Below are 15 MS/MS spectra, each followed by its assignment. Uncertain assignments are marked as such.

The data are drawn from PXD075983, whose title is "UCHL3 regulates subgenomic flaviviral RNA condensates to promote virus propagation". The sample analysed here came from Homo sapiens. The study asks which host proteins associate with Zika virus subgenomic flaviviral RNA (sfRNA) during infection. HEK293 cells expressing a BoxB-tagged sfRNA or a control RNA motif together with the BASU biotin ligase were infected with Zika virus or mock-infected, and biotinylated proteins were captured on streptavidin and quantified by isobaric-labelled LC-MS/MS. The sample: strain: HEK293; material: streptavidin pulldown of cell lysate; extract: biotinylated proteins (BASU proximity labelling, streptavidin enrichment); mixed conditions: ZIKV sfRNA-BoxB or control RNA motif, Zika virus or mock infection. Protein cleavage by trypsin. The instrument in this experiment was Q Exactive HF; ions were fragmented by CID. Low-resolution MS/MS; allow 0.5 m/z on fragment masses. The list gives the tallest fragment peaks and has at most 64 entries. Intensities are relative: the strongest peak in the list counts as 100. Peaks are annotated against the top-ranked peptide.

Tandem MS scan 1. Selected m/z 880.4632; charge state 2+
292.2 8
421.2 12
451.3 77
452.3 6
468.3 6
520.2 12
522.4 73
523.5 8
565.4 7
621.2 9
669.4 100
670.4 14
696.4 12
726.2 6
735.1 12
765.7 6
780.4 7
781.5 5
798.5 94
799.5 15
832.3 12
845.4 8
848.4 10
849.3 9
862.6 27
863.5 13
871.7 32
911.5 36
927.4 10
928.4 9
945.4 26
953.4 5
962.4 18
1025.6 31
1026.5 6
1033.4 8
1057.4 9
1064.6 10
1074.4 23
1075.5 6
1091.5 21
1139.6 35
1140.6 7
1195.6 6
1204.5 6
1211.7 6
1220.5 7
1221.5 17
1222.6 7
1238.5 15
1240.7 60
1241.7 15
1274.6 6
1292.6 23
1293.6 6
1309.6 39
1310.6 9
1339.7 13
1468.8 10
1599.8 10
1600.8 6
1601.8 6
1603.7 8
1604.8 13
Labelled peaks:
* 451.3 = y1 +K(tmtpro)
* 522.4 = y2 +A
* 669.4 = y3 +F
* 798.5 = y4 +E
* 911.5 = y5 +L
* 1025.6 = y6 +N
* 1139.6 = y7 +N
* 1240.7 = y8 +T
* 1339.7 = y9 +V
* 1468.8 = y10 +E
* 735.1 = y10++
* 292.2 = b2 +YQ
* 421.2 = b3 +E
* 520.2 = b4 +V
* 962.4 = b8
* 1091.5 = b9 +E
* 1238.5 = b10 +F
* 1309.6 = b11 +A
* 780.4 = y4-H2O
* 832.3 = b7-NH3
* 945.4 = b8-NH3
* 1074.4 = b9-NH3
* 1220.5 = b10-H2O
* 1221.5 = b10-NH3
* 1292.6 = b11-NH3
* 621.2 = b5 or y8++
* 871.7 = precursor-H2O++
* 452.3 = y1 iso1
* 523.5 = y2 iso1
* 799.5 = y4 iso1
* 1026.5 = y6 iso1
* 1075.5 = b9-NH3 iso1
* 1140.6 = y7 iso1
* 1241.7 = y8 iso1
* 1293.6 = b11-NH3 iso1
* 1310.6 = b11 iso1
Top candidate: YQEVTNNLEFAK(tmtpro)
Conf.: 99%
Monoisotopic mass: 1758.9113 Da
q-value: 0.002
Protein match: Caprin-1 (CAPRIN1, Q14444)
Residues whose order the peaks leave open: Y1-Q2

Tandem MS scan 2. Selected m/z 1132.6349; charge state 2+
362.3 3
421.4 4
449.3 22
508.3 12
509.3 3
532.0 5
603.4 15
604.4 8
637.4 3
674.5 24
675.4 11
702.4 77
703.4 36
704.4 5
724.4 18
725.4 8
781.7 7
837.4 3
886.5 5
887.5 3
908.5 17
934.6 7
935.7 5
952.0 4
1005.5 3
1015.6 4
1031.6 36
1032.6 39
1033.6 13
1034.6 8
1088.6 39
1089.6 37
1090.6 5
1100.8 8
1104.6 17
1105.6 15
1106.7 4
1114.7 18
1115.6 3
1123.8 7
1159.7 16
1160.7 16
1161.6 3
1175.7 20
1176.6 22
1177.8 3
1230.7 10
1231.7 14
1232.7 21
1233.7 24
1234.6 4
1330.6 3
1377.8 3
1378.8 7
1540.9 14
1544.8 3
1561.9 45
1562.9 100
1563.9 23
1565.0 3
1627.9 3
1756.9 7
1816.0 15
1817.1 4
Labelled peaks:
* 508.3 = y2 +GK(tmtpro)
* 637.4 = y3 +E
* 724.4 = y4 +S
* 837.4 = y5 +I
* 934.6 = y6 +P
* 1031.6 = y7 +P
* 1088.6 = y8 +G
* 1159.7 = y9 +A
* 1230.7 = y10 +A
* 1377.8 = y11 +F
* 1561.9 = y13 +PS
* 908.5 = y16++ +PGV
* 362.3 = b1 +(tmtpro)-G
* 449.3 = b2 +S
* 603.4 = b4 +PG
* 702.4 = b5 +V
* 886.5 = b7 +PS
* 1033.6 = b8 +F
* 1104.6 = b9 +A
* 1175.7 = b10 +A
* 1232.7 = b11 +G
* 1544.8 = y13-NH3
* 1015.6 = b8-H2O
* 421.4 = a2
* 674.5 = a5
* 1005.5 = a8
* 509.3 = y2 iso1
* 703.4 = b5 iso1
* 725.4 = y4 iso1
* 887.5 = b7 iso1
* 935.7 = y6 iso1
* 1034.6 = b8 iso1
Top candidate: (tmtpro)-GSPGVPSFAAGPPISEGK(tmtpro) picked at isotope +1
Conf.: 99%
Monoisotopic mass: 2262.2505 Da
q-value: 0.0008
Protein match: Corneodesmosin (CDSN, Q15517)
Residues whose order the peaks leave open: P3-G4, P6-S7, G17-K18

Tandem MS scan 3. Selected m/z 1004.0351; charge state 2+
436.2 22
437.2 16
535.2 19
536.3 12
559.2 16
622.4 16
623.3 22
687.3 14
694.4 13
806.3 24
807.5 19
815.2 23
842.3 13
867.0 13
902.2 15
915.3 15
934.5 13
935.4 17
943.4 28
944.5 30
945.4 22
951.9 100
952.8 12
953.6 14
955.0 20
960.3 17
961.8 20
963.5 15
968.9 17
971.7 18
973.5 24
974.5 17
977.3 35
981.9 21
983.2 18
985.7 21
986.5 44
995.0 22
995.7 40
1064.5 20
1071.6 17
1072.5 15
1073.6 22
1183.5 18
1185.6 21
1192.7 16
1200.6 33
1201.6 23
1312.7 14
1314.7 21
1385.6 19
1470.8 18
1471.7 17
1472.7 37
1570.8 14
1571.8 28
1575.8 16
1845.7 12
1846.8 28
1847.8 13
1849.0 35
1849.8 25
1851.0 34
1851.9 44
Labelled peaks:
* 559.2 = y4
* 687.3 = y5 +Q
* 815.2 = y6 +Q
* 943.4 = y7 +Q
* 1071.6 = y8 +Q
* 1312.7 = y10 +LQ
* 1470.8 = y12 +SA
* 436.2 = b1 +(tmtpro)-M
* 535.2 = b2 +V
* 622.4 = b3 +S
* 806.3 = b5 +AL
* 934.5 = b6 +Q
* 1471.7 = y12 iso1
Top candidate: (tmtpro)-MVSALQQQQQQQQR picked at isotope +2
Conf.: 85%
Other contenders: something else 15%
Monoisotopic mass: 2004.0495 Da
Protein match: Trinucleotide repeat-containing gene 6B protein (TNRC6B, Q9UPQ9)
Residues whose order the peaks leave open: Q11-R14

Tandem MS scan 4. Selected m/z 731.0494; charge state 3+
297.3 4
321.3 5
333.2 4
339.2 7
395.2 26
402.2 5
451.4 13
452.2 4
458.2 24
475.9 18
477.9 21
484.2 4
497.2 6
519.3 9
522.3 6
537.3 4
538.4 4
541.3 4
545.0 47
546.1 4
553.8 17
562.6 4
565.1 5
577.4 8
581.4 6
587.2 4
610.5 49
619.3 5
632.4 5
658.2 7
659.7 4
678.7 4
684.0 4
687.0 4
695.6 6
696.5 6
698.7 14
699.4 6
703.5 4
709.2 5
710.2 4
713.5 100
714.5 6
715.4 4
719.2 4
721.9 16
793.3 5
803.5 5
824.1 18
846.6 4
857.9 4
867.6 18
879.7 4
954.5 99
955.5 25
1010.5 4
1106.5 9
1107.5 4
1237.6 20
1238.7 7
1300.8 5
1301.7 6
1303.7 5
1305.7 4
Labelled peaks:
* 458.2 = y4
* 954.5 = y9
* 477.9 = y9++
* 577.4 = b3 +(tmtpro)-ASN
* 803.5 = b5 +PE
* 475.9 = b6++ +F
* 519.3 = b7++ +S
* 1237.6 = b9 +SI
* 703.5 = b11++ +PA
* 824.1 = b13++ +QI
* 867.6 = b14++ +S
* 1106.5 = b8-H2O
* 610.5 = b9-H2O++
* 955.5 = y9 iso1
* 1238.7 = b9 iso1
Top candidate: (tmtpro)-ASNPEFSSIPAQISPEGR
Conf.: 90%
Monoisotopic mass: 2190.1242 Da
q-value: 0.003
Protein match: Talin-1 (TLN1, Q9Y490)
Residues whose order the peaks leave open: A1-N3, P4-E5, S8-I9, P10-A11, Q12-I13, P15-R18

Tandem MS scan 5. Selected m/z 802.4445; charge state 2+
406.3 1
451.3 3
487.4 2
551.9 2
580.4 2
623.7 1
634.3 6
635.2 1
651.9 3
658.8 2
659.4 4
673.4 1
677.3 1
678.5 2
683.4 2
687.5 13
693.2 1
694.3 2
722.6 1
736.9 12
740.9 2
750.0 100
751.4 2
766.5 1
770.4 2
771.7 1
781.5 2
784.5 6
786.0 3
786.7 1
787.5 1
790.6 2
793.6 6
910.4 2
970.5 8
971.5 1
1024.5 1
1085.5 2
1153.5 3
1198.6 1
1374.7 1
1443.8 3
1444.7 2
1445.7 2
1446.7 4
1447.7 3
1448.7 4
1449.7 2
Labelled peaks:
* 451.3 = y1 +K(tmtpro)
* 580.4 = y2 +E
* 694.3 = y3 +N
* 970.5 = y5 +FE
* 634.3 = b3 +(tmtpro)-TLD
* 910.4 = b5 +FE
* 1024.5 = b6 +N
* 1153.5 = b7 +E
* 793.6 = precursor-H2O++
* 635.2 = b3 iso1
* 971.5 = y5 iso1
Top candidate: (tmtpro)-TLDFENEK(tmtpro)
Conf.: 90%
Monoisotopic mass: 1602.8750 Da
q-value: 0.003
Protein match: Centrosomal protein of 55 kDa (CEP55, Q53EZ4)
Residues whose order the peaks leave open: T1-D3, F4-E5

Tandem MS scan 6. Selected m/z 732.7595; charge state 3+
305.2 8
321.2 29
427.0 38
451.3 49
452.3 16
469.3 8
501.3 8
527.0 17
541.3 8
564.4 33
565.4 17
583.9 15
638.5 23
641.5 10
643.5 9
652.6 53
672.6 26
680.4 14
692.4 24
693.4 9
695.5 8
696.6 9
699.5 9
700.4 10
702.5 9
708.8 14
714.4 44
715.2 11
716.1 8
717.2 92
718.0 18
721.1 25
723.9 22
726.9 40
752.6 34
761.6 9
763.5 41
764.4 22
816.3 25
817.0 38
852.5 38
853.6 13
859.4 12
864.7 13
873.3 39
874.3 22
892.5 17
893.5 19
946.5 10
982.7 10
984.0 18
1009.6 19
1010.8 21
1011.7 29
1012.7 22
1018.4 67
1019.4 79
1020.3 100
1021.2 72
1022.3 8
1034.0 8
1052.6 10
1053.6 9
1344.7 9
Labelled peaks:
* 451.3 = y1 +K(tmtpro)
* 564.4 = y2 +L
* 692.4 = y3 +Q
* 763.5 = y4 +A
* 892.5 = y5 +E
* 672.6 = y9++
* 852.5 = b2 +(tmtpro)-K(tmtpro)D
* 427.0 = b2++
* 1052.6 = b4 +AE
* 527.0 = b4++
* 583.9 = b5++ +N
* 652.6 = b6++ +H
* 717.2 = b7++ +E
* 752.6 = b8++ +A
* 816.3 = b9++ +Q
* 873.3 = b10++ +L
* 643.5 = b6-H2O++
* 452.3 = y1 iso1
* 565.4 = y2 iso1
* 693.4 = y3 iso1
* 764.4 = y4 iso1
* 853.6 = b2 iso1
Top candidate: (tmtpro)-K(tmtpro)DAENHEAQLK(tmtpro) picked at isotope +1
Conf.: 99%
Monoisotopic mass: 2194.2528 Da
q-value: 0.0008
Protein match: Nuclear migration protein nudC (NUDC, Q9Y266)
Residues whose order the peaks leave open: K1-D2, A3-E4

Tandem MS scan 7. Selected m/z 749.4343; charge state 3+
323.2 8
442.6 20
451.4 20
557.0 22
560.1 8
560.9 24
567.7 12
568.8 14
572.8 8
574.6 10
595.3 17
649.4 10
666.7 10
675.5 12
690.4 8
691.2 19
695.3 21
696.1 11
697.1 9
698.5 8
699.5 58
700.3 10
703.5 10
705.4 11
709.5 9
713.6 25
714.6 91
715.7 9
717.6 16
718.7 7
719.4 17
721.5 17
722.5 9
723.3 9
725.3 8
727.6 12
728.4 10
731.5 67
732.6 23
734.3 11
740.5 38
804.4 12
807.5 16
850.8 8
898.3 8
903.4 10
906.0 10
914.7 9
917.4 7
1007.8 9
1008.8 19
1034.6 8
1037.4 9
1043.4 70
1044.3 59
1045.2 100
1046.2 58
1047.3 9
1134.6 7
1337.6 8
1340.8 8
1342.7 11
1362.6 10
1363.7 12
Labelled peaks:
* 451.4 = y1 +K(tmtpro)
* 442.6 = y2++ +K(tmtpro)
* 557.0 = y4++ +ND
* 721.5 = y7++ +LSE
* 850.8 = y9++ +EE
* 914.7 = y10++ +Q
* 675.5 = b3 +(tmtpro)-LQE
* 804.4 = b4 +E
* 917.4 = b5 +L
* 1362.6 = b9
* 898.3 = b10++ +K(tmtpro)
* 567.7 = b7++ or y9+++
Top candidate: (tmtpro)-LQEELSENDK(tmtpro)K(tmtpro) picked at isotope +1
Conf.: 85%
Other contenders: something else 15%
Monoisotopic mass: 2244.2783 Da
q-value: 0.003
Protein match: Structural maintenance of chromosomes protein 2 (SMC2, O95347)
Residues whose order the peaks leave open: S6-E7, N8-D9

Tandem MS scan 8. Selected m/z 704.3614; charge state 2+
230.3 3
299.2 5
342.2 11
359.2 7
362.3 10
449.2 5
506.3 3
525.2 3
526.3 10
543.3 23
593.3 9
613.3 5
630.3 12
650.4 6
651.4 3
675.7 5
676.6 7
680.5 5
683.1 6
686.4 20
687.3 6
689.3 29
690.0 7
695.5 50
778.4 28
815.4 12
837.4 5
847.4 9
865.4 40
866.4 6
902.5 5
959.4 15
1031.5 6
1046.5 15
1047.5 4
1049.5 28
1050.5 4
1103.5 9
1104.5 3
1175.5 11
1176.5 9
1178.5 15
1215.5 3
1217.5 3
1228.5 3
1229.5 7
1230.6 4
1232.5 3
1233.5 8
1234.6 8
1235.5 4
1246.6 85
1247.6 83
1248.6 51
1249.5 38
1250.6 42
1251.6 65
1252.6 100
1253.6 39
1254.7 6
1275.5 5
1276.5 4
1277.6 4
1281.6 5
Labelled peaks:
* 359.2 = y3 +PSR
* 543.3 = y5 +PS
* 630.3 = y6 +S
* 815.4 = y8 +GQ
* 902.5 = y9 +S
* 959.4 = y10 +G
* 1046.5 = y11 +S
* 362.3 = b1 +(tmtpro)-G
* 449.2 = b2 +S
* 506.3 = b3 +G
* 593.3 = b4 +S
* 650.4 = b5 +G
* 778.4 = b6 +Q
* 865.4 = b7 +S
* 1049.5 = b9 +PS
* 1233.5 = b11 +PS
* 342.2 = y3-NH3
* 525.2 = y5-H2O
* 526.3 = y5-NH3
* 613.3 = y6-NH3
* 847.4 = b7-H2O
* 1031.5 = b9-H2O
* 1215.5 = b11-H2O
* 837.4 = a7
* 695.5 = precursor-H2O++
* 651.4 = b5 iso1
* 866.4 = b7 iso1
* 1047.5 = y11 iso1
* 1050.5 = b9 iso1
* 1234.6 = b11 iso1
Top candidate: (tmtpro)-GSGSGQSPSPSR
Conf.: 99%
Monoisotopic mass: 1406.7075 Da
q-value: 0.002
Protein match: Hornerin (HRNR, Q86YZ3)
Residues whose order the peaks leave open: P8-S9, P10-S11

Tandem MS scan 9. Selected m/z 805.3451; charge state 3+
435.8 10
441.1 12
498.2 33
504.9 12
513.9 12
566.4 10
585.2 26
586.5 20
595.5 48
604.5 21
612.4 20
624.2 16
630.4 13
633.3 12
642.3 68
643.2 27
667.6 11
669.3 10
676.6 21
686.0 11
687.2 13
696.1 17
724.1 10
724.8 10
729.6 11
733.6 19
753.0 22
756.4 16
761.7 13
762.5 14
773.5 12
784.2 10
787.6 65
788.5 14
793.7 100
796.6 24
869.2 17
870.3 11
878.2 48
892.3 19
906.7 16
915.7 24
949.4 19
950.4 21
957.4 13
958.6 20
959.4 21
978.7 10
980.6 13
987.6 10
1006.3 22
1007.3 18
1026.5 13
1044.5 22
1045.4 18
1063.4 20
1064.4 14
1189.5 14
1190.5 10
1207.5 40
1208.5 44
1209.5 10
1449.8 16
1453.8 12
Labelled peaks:
* 441.1 = y6
* 498.2 = y7 +G
* 585.2 = y8 +S
* 642.3 = y9 +G
* 892.3 = y11 +SY
* 949.4 = y12 +G
* 1006.3 = y13 +G
* 1063.4 = y14 +G
* 1207.5 = y16 +GS
* 686.0 = y17++ +Y
* 729.6 = y18++ +S
* 612.4 = b3 +(tmtpro)-GSY
* 669.3 = b4 +G
* 756.4 = b5 +S
* 957.4 = b8 +GGS
* 1044.5 = b9 +S
* 733.6 = b14++
* 915.7 = b18++
* 987.6 = b20++ +SG
* 624.2 = y9-H2O
* 1026.5 = b9-H2O
* 753.0 = b15-H2O++
* 878.2 = b17-H2O++
* 978.7 = b20-H2O++
* 604.5 = y16++ or b10++
* 1189.5 = y16-H2O or b10-H2O
* 643.2 = y9 iso1
* 1045.4 = b9 iso1
* 1064.4 = y14 iso1
Top candidate: (tmtpro)-GSYGSGGSSYGSGGGSYGSGGGGGGH
Conf.: 99%
Monoisotopic mass: 2413.0128 Da
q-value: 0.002
Protein match: Keratin, type II cytoskeletal 1 (KRT1, P04264)
Residues whose order the peaks leave open: G1-Y3, G6-S8, G11-S12, S16-Y17, G21-H26

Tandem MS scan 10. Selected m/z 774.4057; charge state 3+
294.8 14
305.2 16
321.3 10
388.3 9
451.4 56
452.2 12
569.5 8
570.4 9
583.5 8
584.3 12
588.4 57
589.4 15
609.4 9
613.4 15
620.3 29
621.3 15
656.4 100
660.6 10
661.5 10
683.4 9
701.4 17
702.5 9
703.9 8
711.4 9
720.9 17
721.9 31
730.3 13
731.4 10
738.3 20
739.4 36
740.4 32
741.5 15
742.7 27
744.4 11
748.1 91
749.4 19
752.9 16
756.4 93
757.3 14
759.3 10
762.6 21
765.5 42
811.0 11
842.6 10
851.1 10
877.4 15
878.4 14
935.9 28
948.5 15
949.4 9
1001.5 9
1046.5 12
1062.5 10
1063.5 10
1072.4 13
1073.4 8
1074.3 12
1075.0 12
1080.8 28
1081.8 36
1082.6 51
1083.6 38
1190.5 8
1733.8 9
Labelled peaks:
* 451.4 = y1 +K(tmtpro)
* 588.4 = y2 +H
* 294.8 = y2++
* 701.4 = y3 +L
* 1001.5 = y6 +NDA
* 851.1 = y12++
* 620.3 = b3 +(tmtpro)-SLD
* 877.4 = b5 +EQ
* 948.5 = b6 +A
* 1062.5 = b7 +N
* 1190.5 = b8 +Q
* 660.6 = b9++ +E
* 935.9 = b14++
* 570.4 = y2-H2O
* 683.4 = y3-H2O
* 452.2 = y1 iso1
* 589.4 = y2 iso1
* 621.3 = b3 iso1
* 702.5 = y3 iso1
* 949.4 = b6 iso1
Top candidate: (tmtpro)-SLDEQANQENDALHK(tmtpro) picked at isotope +1
Conf.: 95%
Monoisotopic mass: 2319.1952 Da
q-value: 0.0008
Protein match: GTP-binding protein 10 (GTPBP10, A4D1E9)
Residues whose order the peaks leave open: S1-D3, E4-Q5, N10-A12

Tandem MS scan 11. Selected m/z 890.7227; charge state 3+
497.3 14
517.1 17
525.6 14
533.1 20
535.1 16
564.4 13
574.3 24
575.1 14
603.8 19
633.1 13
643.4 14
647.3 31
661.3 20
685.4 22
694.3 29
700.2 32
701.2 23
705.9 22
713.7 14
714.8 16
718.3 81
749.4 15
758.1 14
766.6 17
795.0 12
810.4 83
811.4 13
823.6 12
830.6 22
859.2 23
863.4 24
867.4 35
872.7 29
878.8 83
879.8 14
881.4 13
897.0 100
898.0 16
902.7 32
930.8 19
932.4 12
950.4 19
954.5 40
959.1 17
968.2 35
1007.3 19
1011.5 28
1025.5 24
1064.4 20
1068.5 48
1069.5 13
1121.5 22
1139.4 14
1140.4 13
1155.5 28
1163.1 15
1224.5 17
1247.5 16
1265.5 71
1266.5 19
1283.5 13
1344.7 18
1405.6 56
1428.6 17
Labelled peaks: none made
Top candidate: unassigned

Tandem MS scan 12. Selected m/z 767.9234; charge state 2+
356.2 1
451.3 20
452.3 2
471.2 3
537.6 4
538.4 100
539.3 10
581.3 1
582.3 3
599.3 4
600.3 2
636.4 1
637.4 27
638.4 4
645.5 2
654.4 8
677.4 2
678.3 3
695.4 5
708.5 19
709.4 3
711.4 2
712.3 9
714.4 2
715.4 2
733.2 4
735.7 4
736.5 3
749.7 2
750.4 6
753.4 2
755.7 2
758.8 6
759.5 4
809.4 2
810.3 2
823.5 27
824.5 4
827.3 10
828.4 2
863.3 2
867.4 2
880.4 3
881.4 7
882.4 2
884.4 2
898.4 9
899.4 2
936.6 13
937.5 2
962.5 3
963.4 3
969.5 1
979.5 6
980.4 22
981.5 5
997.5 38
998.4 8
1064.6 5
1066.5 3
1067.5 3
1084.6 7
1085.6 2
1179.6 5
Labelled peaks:
* 451.3 = y1 +K(tmtpro)
* 538.4 = y2 +S
* 637.4 = y3 +V
* 708.5 = y4 +A
* 823.5 = y5 +D
* 936.6 = y6 +L
* 1064.6 = y7 +Q
* 1179.6 = y8 +D
* 654.4 = y9++ +Q
* 356.2 = b3 +LNQ
* 471.2 = b4 +D
* 599.3 = b5 +Q
* 712.3 = b6 +L
* 827.3 = b7 +D
* 898.4 = b8 +A
* 997.5 = b9 +V
* 1084.6 = b10 +S
* 582.3 = b5-NH3
* 695.4 = b6-NH3
* 809.4 = b7-H2O
* 810.3 = b7-NH3
* 880.4 = b8-H2O
* 881.4 = b8-NH3
* 979.5 = b9-H2O
* 980.4 = b9-NH3
* 1066.5 = b10-H2O
* 452.3 = y1 iso1
* 539.3 = y2 iso1
* 600.3 = b5 iso1
* 638.4 = y3 iso1
* 709.4 = y4 iso1
* 824.5 = y5 iso1
* 828.4 = b7 iso1
* 882.4 = b8-NH3 iso1
* 899.4 = b8 iso1
* 937.5 = y6 iso1
* 981.5 = b9-NH3 iso1
* 998.4 = b9 iso1
* 1085.6 = b10 iso1
Top candidate: LNQDQLDAVSK(tmtpro)
Conf.: 99%
Monoisotopic mass: 1533.8323 Da
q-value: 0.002
Protein match: Caprin-1 (CAPRIN1, Q14444)
Residues whose order the peaks leave open: L1-N2

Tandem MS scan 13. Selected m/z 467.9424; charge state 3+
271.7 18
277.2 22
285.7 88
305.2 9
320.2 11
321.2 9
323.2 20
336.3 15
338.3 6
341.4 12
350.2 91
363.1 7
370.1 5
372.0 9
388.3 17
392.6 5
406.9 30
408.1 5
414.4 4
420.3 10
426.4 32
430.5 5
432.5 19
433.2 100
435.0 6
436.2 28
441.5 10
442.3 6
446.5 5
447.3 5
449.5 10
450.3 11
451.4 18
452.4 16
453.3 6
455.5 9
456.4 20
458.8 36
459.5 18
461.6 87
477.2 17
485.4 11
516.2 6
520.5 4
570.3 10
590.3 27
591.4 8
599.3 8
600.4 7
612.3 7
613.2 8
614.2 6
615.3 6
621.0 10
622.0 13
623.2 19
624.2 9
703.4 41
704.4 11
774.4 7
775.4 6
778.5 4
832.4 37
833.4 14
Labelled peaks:
* 363.1 = y3 +STR
* 477.2 = y4 +N
* 590.3 = y5 +L
* 703.4 = y6 +L
* 832.4 = y7 +E
* 485.4 = y8++ +H
* 433.2 = b1 +(tmtpro)-K
* 570.3 = b2 +H
* 285.7 = b2++
* 350.2 = b3++ +E
* 406.9 = b4++ +L
* 520.5 = b6++ +LN
* 591.4 = y5 iso1
* 704.4 = y6 iso1
* 833.4 = y7 iso1
Top candidate: (tmtpro)-KHELLNSTR
Conf.: 70%
Other contenders: K(tmtpro)HELLNSTR 25%
The peaks do not settle the modification site.
Protein match: General transcription factor II-I (GTF2I, P78347)

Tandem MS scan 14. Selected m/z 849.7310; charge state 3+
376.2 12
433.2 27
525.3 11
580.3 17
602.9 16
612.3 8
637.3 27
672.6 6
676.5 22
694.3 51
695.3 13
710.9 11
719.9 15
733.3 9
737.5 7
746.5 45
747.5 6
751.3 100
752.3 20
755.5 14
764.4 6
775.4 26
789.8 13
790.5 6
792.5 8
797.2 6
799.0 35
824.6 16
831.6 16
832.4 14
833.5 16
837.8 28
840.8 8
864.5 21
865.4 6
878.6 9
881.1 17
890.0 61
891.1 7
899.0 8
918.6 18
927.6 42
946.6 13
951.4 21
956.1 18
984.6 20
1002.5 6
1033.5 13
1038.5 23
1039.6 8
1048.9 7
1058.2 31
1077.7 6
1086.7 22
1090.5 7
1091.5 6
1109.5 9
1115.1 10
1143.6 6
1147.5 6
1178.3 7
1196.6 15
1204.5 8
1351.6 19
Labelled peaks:
* 376.2 = y4
* 433.2 = y5 +G
* 580.3 = y6 +F
* 637.3 = y7 +G
* 694.3 = y8 +G
* 751.3 = y9 +G
* 864.5 = y10 +L
* 951.4 = y11 +S
* 1038.5 = y12 +S
* 1109.5 = y13 +A
* 1196.6 = y14 +S
* 672.6 = y15++ +F
* 525.3 = b2 +(tmtpro)-GY
* 612.3 = b3 +S
* 775.4 = b4 +Y
* 946.6 = b7 +GGG
* 1033.5 = b8 +S
* 1090.5 = b9 +G
* 1147.5 = b10 +G
* 1204.5 = b11 +G
* 1351.6 = b12 +F
* 719.9 = b13++ +S
* 755.5 = b14++ +A
* 799.0 = b15++ +S
* 899.0 = b17++ +SL
* 927.6 = b18++ +G
* 956.1 = b19++ +G
* 984.6 = b20++ +G
* 1058.2 = b21++ +F
* 1086.7 = b22++ +G
* 1115.1 = b23++ +G
* 1143.6 = b24++ +G
* 733.3 = y9-H2O
* 792.5 = y19-H2O++
* 710.9 = b13-H2O++
* 746.5 = b14-H2O++
* 833.5 = b16-H2O++
* 890.0 = b17-H2O++
* 918.6 = b18-H2O++
* 1048.9 = b21-H2O++
* 1077.7 = b22-H2O++
* 695.3 = y8 iso1
* 752.3 = y9 iso1
* 865.4 = y10 iso1
* 1039.6 = y12 iso1
Top candidate: (tmtpro)-GYSYGGGSGGGFSASSLGGGFGGGSR
Conf.: 99%
Monoisotopic mass: 2546.1747 Da
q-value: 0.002
Protein match: Keratin, type I cytoskeletal 9 (KRT9, P35527)
Residues whose order the peaks leave open: G1-Y2, S25-R26

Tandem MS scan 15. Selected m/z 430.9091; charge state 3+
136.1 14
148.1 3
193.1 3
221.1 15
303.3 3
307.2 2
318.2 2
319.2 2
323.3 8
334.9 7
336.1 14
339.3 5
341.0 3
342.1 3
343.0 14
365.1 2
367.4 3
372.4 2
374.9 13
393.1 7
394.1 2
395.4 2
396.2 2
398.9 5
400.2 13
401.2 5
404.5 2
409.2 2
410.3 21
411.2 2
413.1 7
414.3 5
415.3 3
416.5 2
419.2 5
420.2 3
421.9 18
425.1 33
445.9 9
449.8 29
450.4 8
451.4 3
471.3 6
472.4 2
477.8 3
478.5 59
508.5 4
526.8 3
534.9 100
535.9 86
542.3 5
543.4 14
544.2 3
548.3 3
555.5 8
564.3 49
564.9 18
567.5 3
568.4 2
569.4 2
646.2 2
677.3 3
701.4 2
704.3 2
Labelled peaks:
* 303.3 = y2 +QR
* 400.2 = y3 +P
* 471.3 = y4 +A
* 542.3 = y5 +A
* 343.0 = y7++ +AA
* 677.3 = b4
* 374.9 = b5++ +A
* 410.3 = b6++ +A
* 445.9 = b7++ +A
* 472.4 = y4 iso1
Top candidate: (tmtpro)-TEAAAAAPQR picked at isotope +1
Conf.: 98%
Monoisotopic mass: 1288.7060 Da
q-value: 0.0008
Protein match: BAG family molecular chaperone regulator 3 (BAG3, O95817)
Residues whose order the peaks leave open: T1-A3, Q9-R10